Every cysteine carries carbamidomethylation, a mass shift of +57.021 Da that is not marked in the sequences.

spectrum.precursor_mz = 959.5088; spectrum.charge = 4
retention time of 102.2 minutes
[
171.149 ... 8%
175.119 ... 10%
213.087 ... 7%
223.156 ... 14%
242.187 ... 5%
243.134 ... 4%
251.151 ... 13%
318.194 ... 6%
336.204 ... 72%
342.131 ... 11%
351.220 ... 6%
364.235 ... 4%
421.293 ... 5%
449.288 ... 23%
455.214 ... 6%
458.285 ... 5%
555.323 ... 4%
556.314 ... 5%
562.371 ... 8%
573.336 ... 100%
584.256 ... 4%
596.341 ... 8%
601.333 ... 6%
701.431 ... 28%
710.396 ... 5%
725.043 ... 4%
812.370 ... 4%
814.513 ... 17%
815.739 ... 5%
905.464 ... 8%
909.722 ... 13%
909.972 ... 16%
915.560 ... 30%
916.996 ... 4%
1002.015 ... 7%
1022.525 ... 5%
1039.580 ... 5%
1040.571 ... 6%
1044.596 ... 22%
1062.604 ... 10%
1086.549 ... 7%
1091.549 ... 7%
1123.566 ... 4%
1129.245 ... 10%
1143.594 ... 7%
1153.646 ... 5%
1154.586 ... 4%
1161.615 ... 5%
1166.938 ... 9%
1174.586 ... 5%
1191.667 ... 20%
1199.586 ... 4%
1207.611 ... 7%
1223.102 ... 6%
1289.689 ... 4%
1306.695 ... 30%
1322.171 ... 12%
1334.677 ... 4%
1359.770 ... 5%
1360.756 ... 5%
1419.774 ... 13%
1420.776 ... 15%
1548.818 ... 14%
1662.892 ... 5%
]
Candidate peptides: {"VVHIIQAREPSLRDSN[Deamidated]PEEIEIDFETLKPSTLR with an M+2 precursor": "medium, 70%", "VVHIIQ[Deamidated]AREPSLRDSNPEEIEIDFETLKPSTLR with an M+2 precursor": "very low, 20%"}
Source protein: Bromodomain-containing protein 2 (BRD2, P25440) | Residues: 665-697 | Species: Homo sapiens | Neutral mass: 3834.006 Da (M+2 peak)
Interpreted peaks (first sequence):
| m/z | ion |
|---|---|
| 175.119 | y1 |
| 573.336 | y5 |
| 701.431 | y6 |
| 351.220 | y6²⁺ |
| 814.513 | y7 |
| 915.560 | y8 |
| 458.285 | y8²⁺ |
| 1044.596 | y9 |
| 1191.667 | y10 |
| 596.341 | y10²⁺ |
| 1306.695 | y11 |
| 1419.774 | y12 |
| 710.396 | y12²⁺ |
| 1548.818 | y13 |
| 336.204 | b3 |
| 449.288 | b4 |
| 562.371 | b5 |
| 1086.549 | b19²⁺ |
| 1207.611 | b21²⁺ |
| 555.323 | y5-H2O |
| 556.314 | y5-NH3 |
| 1289.689 | y11-NH3 |
| 318.194 | b3-H2O |
| 171.149 | a2 |
| 421.293 | a4 |
| 213.087 | internal N[Deamidated]P |
| 223.156 | internal HI-CO |
| 242.187 | internal LK |
| 243.134 | internal EI |
| 251.151 | internal HI |
| 342.131 | internal N[Deamidated]PE |
| 364.235 | internal HII |
| 1420.776 | y12 iso1 |

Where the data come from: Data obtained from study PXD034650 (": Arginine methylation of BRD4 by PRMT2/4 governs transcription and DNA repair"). Organism of origin: Homo sapiens. Myc-BRD4 immunoprecipitated from transfected HEK293T, SDS-PAGE band excised, in-gel trypsin digestion; nanoLC C18 (50 cm) 180 min gradient on Orbitrap Fusion Lumos, DDA with alternating HCD/ETD. Conditions of this sample: strain: HEK293T; material: Myc-BRD4 immunoprecipitate gel band; genotype: overexpression of Myc-BRD4. Protease for the digest: trypsin. The instrument was Orbitrap Fusion Lumos, and the fragmentation method was HCD.